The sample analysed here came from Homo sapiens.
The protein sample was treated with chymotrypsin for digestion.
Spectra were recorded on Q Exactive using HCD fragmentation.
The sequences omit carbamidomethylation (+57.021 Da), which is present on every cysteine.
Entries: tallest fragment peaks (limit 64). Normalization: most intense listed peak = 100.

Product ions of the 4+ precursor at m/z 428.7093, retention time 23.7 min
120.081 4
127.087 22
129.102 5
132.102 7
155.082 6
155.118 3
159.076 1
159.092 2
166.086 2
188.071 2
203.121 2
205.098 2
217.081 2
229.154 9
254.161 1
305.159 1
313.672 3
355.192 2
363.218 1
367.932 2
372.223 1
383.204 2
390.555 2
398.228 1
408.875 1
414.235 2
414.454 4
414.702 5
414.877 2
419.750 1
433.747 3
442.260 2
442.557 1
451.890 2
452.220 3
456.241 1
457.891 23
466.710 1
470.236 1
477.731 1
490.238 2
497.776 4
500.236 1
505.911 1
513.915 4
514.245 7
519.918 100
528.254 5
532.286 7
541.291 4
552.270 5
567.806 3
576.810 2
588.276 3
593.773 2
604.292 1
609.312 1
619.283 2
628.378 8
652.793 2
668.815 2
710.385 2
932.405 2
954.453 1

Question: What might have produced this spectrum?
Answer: GPPRESRPSEEREW
Confidence: confident
Next best: none close

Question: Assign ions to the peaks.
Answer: 519.918 y12+++; 127.087 a2; 155.082 b2; 552.270 y13+++; 414.702 y13++++ iso1; 414.454 y13++++; 588.276 y9++; 159.092 immonium W; 490.238 y3; 619.283 y4; 932.405 y7; 652.793 y10++; 205.098 y1; 383.204 internal PRE; 217.081 internal ES; 470.236 internal PRES; 254.161 internal PR; 466.710 y7++